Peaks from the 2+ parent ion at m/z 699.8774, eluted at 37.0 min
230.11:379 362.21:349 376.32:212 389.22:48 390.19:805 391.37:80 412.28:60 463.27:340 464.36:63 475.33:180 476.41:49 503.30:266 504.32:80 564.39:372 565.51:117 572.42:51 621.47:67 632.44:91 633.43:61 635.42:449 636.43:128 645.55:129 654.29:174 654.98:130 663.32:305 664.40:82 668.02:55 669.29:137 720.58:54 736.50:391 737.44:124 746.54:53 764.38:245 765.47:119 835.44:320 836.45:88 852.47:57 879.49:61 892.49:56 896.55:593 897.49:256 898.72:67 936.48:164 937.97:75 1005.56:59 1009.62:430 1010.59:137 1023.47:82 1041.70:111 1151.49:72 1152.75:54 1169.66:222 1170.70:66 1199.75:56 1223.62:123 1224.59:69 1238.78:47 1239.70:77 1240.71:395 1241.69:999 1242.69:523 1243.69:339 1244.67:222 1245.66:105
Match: [TMT6plex]-C[Carbamidomethyl]IC[Carbamidomethyl]TATSK[TMT6plex] (prob. 99%)
Mods: a TMT 6/10/11-plex tag on the N-terminus, carbamidomethylation on C1, carbamidomethylation on C3 and a TMT 6/10/11-plex tag on K8; Calculated mass: 1397.7413 Da; Backbone bonds with an ion: 7 of 7; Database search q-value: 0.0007; Protein match: Large ribosomal subunit protein uL18 C-terminal eukaryotes domain-containing protein (PECAL_2P09390, A0A8J2SCH1); Position in protein: 74-81; Stretches of unproven order: none
Peak identities: 362.21: a1; 376.32: y1; 390.19: b1; 391.37: b1 iso1; 463.27: y2; 464.36: y2 iso1; 475.33: a2; 503.30: b2; 504.32: b2 iso1; 564.39: y3; 565.51: y3 iso1; 635.42: y4; 636.43: y4 iso1; 663.32: b3; 664.40: b3 iso1; 736.50: y5; 737.44: y5 iso1; 764.38: b4; 765.47: b4 iso1; 835.44: b5; 836.45: b5 iso1; 879.49: y6-NH3; 896.55: y6; 897.49: y6 iso1; 936.48: b6; 1005.56: b7-H2O; 1009.62: y7; 1010.59: y7 iso1; 1023.47: b7

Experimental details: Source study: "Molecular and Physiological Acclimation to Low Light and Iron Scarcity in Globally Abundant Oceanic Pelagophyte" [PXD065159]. The sample comes from Pelagomonas calceolata. Cleaved with trypsin. Fragment spectra were generated by CID and measured on LTQ Orbitrap Velos. Fragments were measured at unit resolution, so match them within 0.5 m/z.